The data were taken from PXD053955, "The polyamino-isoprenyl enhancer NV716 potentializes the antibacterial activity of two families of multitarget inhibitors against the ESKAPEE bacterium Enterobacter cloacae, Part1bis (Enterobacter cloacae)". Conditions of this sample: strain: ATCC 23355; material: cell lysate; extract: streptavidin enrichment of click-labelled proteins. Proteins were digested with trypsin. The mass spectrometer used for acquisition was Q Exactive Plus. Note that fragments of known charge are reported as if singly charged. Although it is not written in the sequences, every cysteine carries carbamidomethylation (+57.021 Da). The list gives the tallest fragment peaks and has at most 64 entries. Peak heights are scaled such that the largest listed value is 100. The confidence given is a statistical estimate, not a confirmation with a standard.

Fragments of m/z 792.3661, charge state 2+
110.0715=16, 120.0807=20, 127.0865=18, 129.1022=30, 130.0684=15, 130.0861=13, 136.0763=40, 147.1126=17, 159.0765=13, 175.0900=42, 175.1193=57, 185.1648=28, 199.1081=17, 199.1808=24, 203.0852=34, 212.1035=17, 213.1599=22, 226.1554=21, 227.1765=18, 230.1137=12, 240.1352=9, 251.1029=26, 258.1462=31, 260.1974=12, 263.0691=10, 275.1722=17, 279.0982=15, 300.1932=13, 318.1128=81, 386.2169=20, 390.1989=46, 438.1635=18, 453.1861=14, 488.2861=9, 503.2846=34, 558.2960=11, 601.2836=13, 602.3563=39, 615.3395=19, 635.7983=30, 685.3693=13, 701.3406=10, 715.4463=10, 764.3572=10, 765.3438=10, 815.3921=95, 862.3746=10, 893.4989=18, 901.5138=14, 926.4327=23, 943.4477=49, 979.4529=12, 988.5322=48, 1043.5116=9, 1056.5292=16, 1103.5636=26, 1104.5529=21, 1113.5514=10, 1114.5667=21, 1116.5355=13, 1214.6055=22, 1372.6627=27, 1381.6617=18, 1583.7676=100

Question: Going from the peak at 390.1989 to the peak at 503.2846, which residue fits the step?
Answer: Gap of 113.0857 observed, consistent with residue mass 113.0841 for leucine or isoleucine (L/I).

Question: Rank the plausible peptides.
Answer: MAEYDSGDIVIDQK
Probability: 99%

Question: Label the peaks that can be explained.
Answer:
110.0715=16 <unassigned>, 120.0807=20 <unassigned>, 127.0865=18 <unassigned>, 129.1022=30 <y1-H2O>, 130.0684=15 <unassigned>, 130.0861=13 <y1-NH3>, 136.0763=40 <immonium Y>, 147.1126=17 <y1>, 159.0765=13 <unassigned>, 175.0900=42 <a2>, 175.1193=57 <unassigned>, 185.1648=28 <unassigned>, 199.1081=17 <unassigned>, 199.1808=24 <unassigned>, 203.0852=34 <b2>, 212.1035=17 <unassigned>, 213.1599=22 <unassigned>, 226.1554=21 <unassigned>, 227.1765=18 <unassigned>, 230.1137=12 <unassigned>, 240.1352=9 <unassigned>, 251.1029=26 <unassigned>, 258.1462=31 <y2-NH3>, 260.1974=12 <unassigned>, 263.0691=10 <unassigned>, 275.1722=17 <y2>, 279.0982=15 <unassigned>, 300.1932=13 <unassigned>, 318.1128=81 <unassigned>, 386.2169=20 <unassigned>, 390.1989=46 <y3>, 438.1635=18 <unassigned>, 453.1861=14 <unassigned>, 488.2861=9 <unassigned>, 503.2846=34 <y4>, 558.2960=11 <unassigned>, 601.2836=13 <unassigned>, 602.3563=39 <y5>, 615.3395=19 <unassigned>, 635.7983=30 <unassigned>, 685.3693=13 <unassigned>, 701.3406=10 <unassigned>, 715.4463=10 <y6>, 764.3572=10 <unassigned>, 765.3438=10 <unassigned>, 815.3921=95 <unassigned>, 862.3746=10 <unassigned>, 893.4989=18 <unassigned>, 901.5138=14 <unassigned>, 926.4327=23 <unassigned>, 943.4477=49 <unassigned>, 979.4529=12 <unassigned>, 988.5322=48 <unassigned>, 1043.5116=9 <unassigned>, 1056.5292=16 <unassigned>, 1103.5636=26 <unassigned>, 1104.5529=21 <unassigned>, 1113.5514=10 <unassigned>, 1114.5667=21 <unassigned>, 1116.5355=13 <unassigned>, 1214.6055=22 <unassigned>, 1372.6627=27 <unassigned>, 1381.6617=18 <y12>, 1583.7676=100 <unassigned>

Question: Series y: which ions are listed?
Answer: y1, y2, y3, y4, y5, y6 and y12.